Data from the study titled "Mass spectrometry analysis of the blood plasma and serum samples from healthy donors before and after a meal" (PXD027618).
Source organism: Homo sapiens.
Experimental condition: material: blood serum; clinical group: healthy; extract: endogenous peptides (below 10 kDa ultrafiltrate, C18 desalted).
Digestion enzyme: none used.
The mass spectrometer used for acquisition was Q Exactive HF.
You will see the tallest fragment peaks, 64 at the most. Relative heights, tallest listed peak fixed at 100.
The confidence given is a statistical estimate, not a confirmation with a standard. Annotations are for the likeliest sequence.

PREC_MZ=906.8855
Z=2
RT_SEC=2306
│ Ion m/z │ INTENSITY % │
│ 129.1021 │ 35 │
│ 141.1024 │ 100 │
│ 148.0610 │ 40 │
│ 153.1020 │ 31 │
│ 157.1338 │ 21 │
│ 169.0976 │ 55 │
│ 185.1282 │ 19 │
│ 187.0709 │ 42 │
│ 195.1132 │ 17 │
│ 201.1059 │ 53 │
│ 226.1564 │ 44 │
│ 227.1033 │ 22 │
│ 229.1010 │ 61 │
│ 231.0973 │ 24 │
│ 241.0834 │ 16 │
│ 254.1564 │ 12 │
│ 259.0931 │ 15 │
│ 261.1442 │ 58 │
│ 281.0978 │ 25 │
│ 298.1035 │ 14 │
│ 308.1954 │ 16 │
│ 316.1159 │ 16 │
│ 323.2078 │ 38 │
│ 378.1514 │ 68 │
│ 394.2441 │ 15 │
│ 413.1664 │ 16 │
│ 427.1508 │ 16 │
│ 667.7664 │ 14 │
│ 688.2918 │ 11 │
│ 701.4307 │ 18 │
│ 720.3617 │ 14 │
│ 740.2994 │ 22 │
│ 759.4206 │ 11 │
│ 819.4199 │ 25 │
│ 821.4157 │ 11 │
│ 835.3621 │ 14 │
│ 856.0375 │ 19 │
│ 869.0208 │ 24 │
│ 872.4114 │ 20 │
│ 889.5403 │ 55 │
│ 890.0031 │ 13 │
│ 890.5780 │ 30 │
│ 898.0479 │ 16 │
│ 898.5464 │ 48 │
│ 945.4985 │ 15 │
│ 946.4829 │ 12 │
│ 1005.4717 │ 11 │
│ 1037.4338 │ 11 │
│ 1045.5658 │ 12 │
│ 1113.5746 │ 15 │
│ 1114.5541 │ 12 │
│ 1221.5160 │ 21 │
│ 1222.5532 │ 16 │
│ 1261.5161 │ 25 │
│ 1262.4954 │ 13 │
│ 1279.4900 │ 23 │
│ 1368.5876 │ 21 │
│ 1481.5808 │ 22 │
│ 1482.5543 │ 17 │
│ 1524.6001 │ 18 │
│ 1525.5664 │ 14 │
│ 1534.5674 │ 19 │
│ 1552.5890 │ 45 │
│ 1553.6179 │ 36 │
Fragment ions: 148.0610 -> y1, 231.0973 -> a2, 241.0834 -> b2-18, 259.0931 -> b2, 261.1442 -> y2, 298.1035 -> b3-18, 316.1159 -> b3, 427.1508 -> b4-18, 1005.4717 -> y9, 1261.5161 -> b11-18, 1262.4954 -> b11-17, 1279.4900 -> b11, 1368.5876 -> y12, 1481.5808 -> b13
First choice: EEGEFSEAREDMAALE, very strong, 99%
Calculated monoisotopic mass: 1811.7520 Da
Mass error: +2.5 ppm
Intensity explained: 19%
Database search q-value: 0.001
Measured neutral mass: 1811.756 Da
Residues the ladder does not order: F5-E7, A8-D11, M12-A13